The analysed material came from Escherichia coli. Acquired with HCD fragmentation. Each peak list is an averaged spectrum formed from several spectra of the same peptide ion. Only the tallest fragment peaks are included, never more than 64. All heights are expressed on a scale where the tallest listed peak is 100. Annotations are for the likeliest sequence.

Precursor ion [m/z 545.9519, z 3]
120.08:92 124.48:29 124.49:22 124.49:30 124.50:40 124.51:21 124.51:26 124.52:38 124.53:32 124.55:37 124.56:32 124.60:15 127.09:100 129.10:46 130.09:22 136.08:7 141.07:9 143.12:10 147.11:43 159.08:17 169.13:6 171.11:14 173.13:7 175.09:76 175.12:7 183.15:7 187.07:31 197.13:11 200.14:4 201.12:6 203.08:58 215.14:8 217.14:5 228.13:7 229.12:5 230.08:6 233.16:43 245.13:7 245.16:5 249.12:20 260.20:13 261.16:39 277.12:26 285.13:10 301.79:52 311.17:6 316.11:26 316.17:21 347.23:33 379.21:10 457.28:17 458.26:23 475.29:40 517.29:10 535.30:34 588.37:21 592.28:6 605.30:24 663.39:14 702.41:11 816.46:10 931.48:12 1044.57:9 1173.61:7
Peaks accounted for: 147.11 -> y1 +K, 260.20 -> y2 +L, 347.23 -> y3 +S, 475.29 -> y4 +Q, 588.37 -> y5 +I, 702.41 -> y6 +N, 816.46 -> y7 +N, 931.48 -> y8 +D, 1044.57 -> y9 +L, 1173.61 -> y10 +E, 203.08 -> b2 +AM, 316.17 -> b3 +L, 592.28 -> b5 +FE, 129.10 -> y1-H2O, 130.09 -> y1-NH3, 457.28 -> y4-H2O, 458.26 -> y4-NH3, 175.09 -> a2, 120.08 -> immonium F
Sequence: AMLFELDNNIQSLK
P(correct): 99%
Lower-ranked matches: none in contention
PTMs: none; Elemental formula: C72H118N18O23S; Cleavages seen: 12 of 13; From protein: PKHD-type hydroxylase YbiX (ybiX, P75779); Protein positions: 186-199